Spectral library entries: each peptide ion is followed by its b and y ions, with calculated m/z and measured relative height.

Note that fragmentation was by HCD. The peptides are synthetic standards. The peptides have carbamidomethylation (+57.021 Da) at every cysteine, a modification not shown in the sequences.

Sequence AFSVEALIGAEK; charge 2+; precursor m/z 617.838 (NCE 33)
147.113 178 y1
219.113 693 b2
276.155 85 y2
306.145 296 b3
347.193 132 y3
404.214 593 y4
405.213 87 b4
517.298 414 y5
630.382 284 y6
701.419 569 y7
830.462 999 y8
831.461 380 b8
929.530 275 y9
1016.562 918 y10

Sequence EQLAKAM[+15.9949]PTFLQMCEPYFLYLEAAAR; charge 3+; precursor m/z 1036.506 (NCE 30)
175.119 158 y1
246.156 41 y2
258.108 188 b2
371.193 73 b3
388.230 179 y4
517.273 176 y5
630.357 252 y6
641.362 68 b6
657.348 167 y11^2
687.858 57 b12^2
788.397 220 b7
793.420 410 y7
906.504 360 y8
1053.573 337 y9
1313.689 999 y11
1442.731 213 y12
1602.762 180 y13

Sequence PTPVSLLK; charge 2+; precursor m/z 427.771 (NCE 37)
147.113 549 y1
199.108 581 b2
260.197 483 y2
328.721 317 y6^2
373.281 195 y3
460.313 741 y4
559.381 267 y5
656.434 999 y6
757.482 142 y7

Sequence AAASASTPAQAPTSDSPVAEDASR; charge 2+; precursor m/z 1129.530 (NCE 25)
143.081 17 b2
175.119 53 y1
214.119 30 b3
262.151 63 y2
301.151 75 b4
333.188 111 y3
372.188 159 b5
448.215 157 y4
459.220 74 b6
560.267 265 b7
577.258 112 y5
648.295 174 y6
657.320 10 b8
666.307 22 y13^2
701.826 10 y14^2
728.357 56 b9
747.363 13 y7
765.855 11 y15^2
844.416 185 y8
849.900 563 y17^2
856.416 130 b10
900.424 164 y18^2
927.453 317 b11
931.448 212 y9
943.940 51 y19^2
979.458 30 y20^2
1022.975 40 y21^2
1046.475 57 y10
1058.493 26 y22^2
1125.553 11 b13
1133.507 67 y11
1212.585 11 b14
1234.555 27 y12
1327.612 30 b15
1331.607 999 y13
1402.645 405 y14
1414.645 28 b16
1530.703 88 y15
1601.740 34 y16
1610.766 20 b18
1681.803 38 b19
1698.793 573 y17
1799.841 41 y18
1810.845 8 b20
1886.873 30 y19

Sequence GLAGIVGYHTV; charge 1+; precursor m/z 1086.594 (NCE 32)
242.150 111 b3
299.171 278 b4
356.193 999 y3
412.255 183 b5
511.324 71 b6
519.256 218 y4
568.345 141 b7
576.278 521 y5
675.346 446 y6
731.409 196 b8
845.452 158 y8
868.468 618 b9
916.489 189 y9
969.515 440 b10